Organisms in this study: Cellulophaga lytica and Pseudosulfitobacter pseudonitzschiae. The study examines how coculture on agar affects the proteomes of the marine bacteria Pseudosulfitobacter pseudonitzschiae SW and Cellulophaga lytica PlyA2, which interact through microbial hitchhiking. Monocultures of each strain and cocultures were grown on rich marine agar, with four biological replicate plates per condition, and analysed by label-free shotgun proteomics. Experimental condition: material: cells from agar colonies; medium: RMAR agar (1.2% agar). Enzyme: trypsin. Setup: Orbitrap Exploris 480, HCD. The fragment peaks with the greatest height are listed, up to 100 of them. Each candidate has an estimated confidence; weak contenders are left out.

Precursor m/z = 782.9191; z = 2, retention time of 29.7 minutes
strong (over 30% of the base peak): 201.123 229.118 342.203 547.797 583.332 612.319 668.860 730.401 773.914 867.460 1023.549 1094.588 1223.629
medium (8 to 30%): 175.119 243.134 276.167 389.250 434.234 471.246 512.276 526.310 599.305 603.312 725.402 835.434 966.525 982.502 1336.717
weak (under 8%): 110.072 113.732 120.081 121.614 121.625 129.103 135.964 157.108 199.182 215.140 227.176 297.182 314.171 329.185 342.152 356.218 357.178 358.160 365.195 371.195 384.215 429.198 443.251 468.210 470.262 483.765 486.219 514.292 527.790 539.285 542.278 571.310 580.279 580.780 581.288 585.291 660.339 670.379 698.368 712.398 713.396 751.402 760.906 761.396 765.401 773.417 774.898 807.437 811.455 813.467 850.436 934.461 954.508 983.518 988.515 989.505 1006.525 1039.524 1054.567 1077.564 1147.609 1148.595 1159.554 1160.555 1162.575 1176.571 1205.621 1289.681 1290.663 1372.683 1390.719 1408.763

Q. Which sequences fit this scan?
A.
1) DLLEAGVHFGHLTR (99%)

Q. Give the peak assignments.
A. H immonium = 110.072, F immonium = 120.081, y1-H2O = 157.108, y1 = 175.119, internal LL-CO = 199.182, a2 = 201.123, internal LT = 215.140, internal LL = 227.176, b2 = 229.118, internal LE = 243.134, y2 = 276.167, internal LEA = 314.171, b3 = 342.203, internal LLE = 356.218, internal EAGV = 357.178, internal AGVH = 365.195, internal LEAG = 371.195, y3 = 389.250, y7²⁺ = 434.234, a4 = 443.251, b4 = 471.246, y8²⁺ = 483.765, y9²⁺ = 512.276, y4 = 526.310, y10-NH3²⁺ = 539.285, b5 = 542.278, y10²⁺ = 547.797, a6 = 571.310, b6-H2O = 581.288, y5 = 583.332, b6 = 599.305, y11-H2O²⁺ = 603.312, y11²⁺ = 612.319, y12²⁺ = 668.860, a7 = 670.379, b7 = 698.368, y13²⁺ = 725.402, y6 = 730.401, precursor-H2O²⁺ = 773.914, a8 = 807.437, b8 = 835.434, y7-NH3 = 850.436, y7 = 867.460, a9 = 954.508, y8 = 966.525, b9 = 982.502, y9-NH3 = 1006.525, y9 = 1023.549, b10 = 1039.524, y10-NH3 = 1077.564, y10 = 1094.588, b11 = 1176.571, y11-H2O = 1205.621, y11 = 1223.629, y12 = 1336.717, b13 = 1390.719

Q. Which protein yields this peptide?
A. Small ribosomal subunit protein uS2 (rpsB, F0RC28, Cellulophaga lytica), residues 9 to 22.

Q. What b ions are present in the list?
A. b2, b3, b4, b5, b6, b7, b8, b9, b10, b11 and b13.

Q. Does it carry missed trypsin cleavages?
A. None present.

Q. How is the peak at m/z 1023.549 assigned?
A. The peak at m/z 1023.549 is y9: the last 9 residues (GVHFGHLTR), charge 1+.